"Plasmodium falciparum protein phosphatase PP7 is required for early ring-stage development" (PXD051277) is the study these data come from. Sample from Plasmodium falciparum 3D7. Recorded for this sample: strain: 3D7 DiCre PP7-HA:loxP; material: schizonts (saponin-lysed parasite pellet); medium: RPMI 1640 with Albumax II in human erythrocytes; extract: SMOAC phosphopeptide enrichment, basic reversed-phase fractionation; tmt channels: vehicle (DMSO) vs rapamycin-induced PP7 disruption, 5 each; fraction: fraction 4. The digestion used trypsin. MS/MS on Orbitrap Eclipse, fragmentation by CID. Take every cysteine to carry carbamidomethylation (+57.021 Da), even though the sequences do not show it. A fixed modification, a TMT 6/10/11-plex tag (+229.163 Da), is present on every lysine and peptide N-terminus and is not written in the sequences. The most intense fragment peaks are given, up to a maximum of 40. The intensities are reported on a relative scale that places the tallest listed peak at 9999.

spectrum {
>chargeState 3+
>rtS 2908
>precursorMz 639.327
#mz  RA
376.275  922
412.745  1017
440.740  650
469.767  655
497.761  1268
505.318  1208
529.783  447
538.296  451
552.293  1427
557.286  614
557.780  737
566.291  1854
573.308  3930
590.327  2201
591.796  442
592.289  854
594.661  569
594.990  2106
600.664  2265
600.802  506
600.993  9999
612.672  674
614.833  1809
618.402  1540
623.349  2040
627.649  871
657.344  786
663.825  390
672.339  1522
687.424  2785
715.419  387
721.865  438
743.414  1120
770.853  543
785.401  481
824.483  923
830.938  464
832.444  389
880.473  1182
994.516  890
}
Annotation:
376.28 y1 +K
505.32 y2 +E
618.40 y3 +L
785.40 y4 +S(ph)
672.34 y9²⁺
573.31 b3 +VED
743.41 b5 +GI
880.47 b6 +H
440.74 b6²⁺
994.52 b7 +N
497.76 b7²⁺
566.29 b8²⁺ +H
770.85 b11²⁺ +S(ph)LE
687.42 y4-H3PO4
824.48 y5-H3PO4
412.75 y5-H3PO4²⁺
469.77 y6-H3PO4²⁺
538.30 y7-H3PO4²⁺
623.35 y9-H3PO4²⁺
663.83 y9-NH3²⁺
557.29 b8-H2O²⁺
557.78 b8-NH3²⁺
600.80 b9-H3PO4²⁺
657.34 b10-H3PO4²⁺
721.87 b11-H3PO4²⁺
715.42 a5
Match: VEDGIHNHS(ph)LEK 99%
Matched intensity: 54%
Bond coverage: 8 of 11
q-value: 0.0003
Organism: Plasmodium falciparum
Order not fixed by the main ion series: V1-D3, G4-I5